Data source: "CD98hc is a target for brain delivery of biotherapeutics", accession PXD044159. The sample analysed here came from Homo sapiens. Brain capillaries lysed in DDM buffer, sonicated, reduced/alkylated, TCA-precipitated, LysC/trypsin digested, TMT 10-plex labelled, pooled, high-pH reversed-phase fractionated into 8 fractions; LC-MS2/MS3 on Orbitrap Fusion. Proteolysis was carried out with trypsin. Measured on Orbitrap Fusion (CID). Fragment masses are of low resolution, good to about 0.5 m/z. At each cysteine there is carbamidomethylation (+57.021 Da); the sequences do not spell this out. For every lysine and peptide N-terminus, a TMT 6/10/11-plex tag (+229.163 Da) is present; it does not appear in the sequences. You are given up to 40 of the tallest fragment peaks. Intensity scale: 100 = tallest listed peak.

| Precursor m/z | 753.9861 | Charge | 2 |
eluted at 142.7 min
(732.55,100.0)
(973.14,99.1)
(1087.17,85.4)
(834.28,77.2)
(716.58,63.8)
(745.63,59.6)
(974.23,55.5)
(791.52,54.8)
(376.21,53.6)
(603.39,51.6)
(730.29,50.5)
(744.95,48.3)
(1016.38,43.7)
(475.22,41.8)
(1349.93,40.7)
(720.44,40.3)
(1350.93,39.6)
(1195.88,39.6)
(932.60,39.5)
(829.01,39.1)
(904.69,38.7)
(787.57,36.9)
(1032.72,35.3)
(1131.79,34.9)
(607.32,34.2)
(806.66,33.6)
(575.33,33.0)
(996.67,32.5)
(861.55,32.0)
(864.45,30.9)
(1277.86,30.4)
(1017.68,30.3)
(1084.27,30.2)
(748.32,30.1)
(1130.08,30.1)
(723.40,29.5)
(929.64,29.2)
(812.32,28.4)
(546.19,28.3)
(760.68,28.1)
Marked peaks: 376.21: y1 | 475.22: y2 | 546.19: y3 | 603.39: y4 | 716.58: y5 | 787.57: y6 | 607.32: b3 | 720.44: b4 | 791.52: b5 | 904.69: b6 | 1032.72: b8 | 1131.79: b9 | 744.95: precursor-H2O^2
Likeliest peptide: TLYLALGAVK - 99%
Modifications: only the fixed ones | Elemental formula: C66[13C]8H125N13[15N]2O17 | Intensity explained: 32% | Backbone bonds with an ion: 7 of 9 | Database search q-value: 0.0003 | Protein match: Integrin alpha-9 (ITGA9, Q13797) | Residues: 644-653 | Organism: Homo sapiens | Order not fixed by the main ion series: T1-Y3